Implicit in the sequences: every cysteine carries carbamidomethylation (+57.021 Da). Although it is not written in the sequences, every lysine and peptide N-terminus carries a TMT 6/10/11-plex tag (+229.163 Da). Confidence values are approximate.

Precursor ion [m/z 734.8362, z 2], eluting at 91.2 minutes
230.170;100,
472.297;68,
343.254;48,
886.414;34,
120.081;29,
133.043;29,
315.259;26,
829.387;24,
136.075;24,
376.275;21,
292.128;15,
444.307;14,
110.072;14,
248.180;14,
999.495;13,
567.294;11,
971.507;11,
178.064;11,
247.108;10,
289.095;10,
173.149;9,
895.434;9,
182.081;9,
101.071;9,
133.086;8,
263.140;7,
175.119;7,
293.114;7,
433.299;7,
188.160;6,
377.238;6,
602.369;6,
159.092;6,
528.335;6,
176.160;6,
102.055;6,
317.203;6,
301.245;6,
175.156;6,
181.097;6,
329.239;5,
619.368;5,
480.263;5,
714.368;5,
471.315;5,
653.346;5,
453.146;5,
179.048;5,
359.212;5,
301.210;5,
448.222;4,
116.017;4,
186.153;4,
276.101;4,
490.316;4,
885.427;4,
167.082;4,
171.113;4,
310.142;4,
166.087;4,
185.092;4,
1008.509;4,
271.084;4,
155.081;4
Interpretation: SYSFDGLCQY (99%)
Modifications: only the fixed ones; Theoretical neutral mass: 1467.6543 Da; Precursor mass error: +2.4 ppm; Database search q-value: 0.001; Protein: VWFD domain-containing protein (F6WJD5); Organism: Equus caballus; Observed mass: 1467.658 Da; Order not fixed by the main ion series: none
Ions assigned: 101.071 -> immonium Q | 120.081 -> immonium F | 133.043 -> immonium C(cam) | 136.075 -> immonium Y | 182.081 -> y1 | 230.170 -> intact tag | 292.128 -> y2-H2O | 293.114 -> y2-NH3 | 310.142 -> y2 | 317.203 -> b1 | 453.146 -> y3-NH3 | 480.263 -> b2 | 567.294 -> b3 | 714.368 -> b4 | 829.387 -> b5 | 886.414 -> b6 | 999.495 -> b7

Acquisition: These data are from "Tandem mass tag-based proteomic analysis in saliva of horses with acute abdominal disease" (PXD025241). Organism: Equus caballus. Experimental condition: material: saliva; mixed conditions: acute abdominal disease and healthy horses with pooled internal standard. Protease used: trypsin. The data come from Q Exactive Plus.